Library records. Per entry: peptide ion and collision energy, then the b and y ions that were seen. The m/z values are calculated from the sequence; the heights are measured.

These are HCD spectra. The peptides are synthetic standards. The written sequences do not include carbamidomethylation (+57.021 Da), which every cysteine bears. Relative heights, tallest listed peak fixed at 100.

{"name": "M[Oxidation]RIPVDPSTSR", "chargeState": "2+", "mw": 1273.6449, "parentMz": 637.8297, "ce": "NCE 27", "mz_array": [175.119,262.151,304.144,417.228,429.719,486.261,547.283,564.312,613.349,662.310,728.376,858.432,912.461,971.516,1100.541], "intensity_array": [2.35,0.34,1.76,1.51,0.68,0.28,100.00,0.45,0.77,0.48,58.98,7.60,0.49,3.74,0.71], "label": ["y1","y2","b2","b3","y8 2+","y9 2+","y5","y10 2+","b5","y6","b6","y8","b8","y9","b10"]}

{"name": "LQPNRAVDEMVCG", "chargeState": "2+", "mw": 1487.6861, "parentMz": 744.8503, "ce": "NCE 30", "mz_array": [236.070,242.150,335.138,339.203,390.230,447.743,453.246,466.179,512.265,577.785,609.347,624.279,680.384,779.452,894.479,1023.522,1036.455,1150.498,1154.562,1247.551,1253.631], "intensity_array": [100.00,37.45,12.05,0.86,0.88,1.21,1.00,0.99,12.17,3.88,1.84,4.43,2.66,6.75,19.38,27.10,0.90,0.86,36.82,55.08,39.79], "label": ["y2","b2","y3","b3","b7 2+","b8 2+","b4","y4","b9 2+","b10 2+","b5","y11 2+","b6","b7","b8","b9","y9","y10","b10","y11","b11"]}

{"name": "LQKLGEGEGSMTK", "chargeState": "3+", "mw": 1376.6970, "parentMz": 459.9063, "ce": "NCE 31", "mz_array": [147.113,233.620,242.150,248.160,370.245,379.201,466.233,483.329,500.259,523.254,568.784,632.814,652.297,709.319,838.361,895.383,1008.467], "intensity_array": [42.70,2.06,30.35,58.74,19.40,20.51,16.22,5.16,1.71,97.61,77.73,8.34,16.99,83.79,14.32,100.00,82.57], "label": ["y1","y4 2+","b2","y2","b3","y3","y4","b4","b10 2+","y5","y11 2+","y12 2+","y6","y7","y8","y9","y10"]}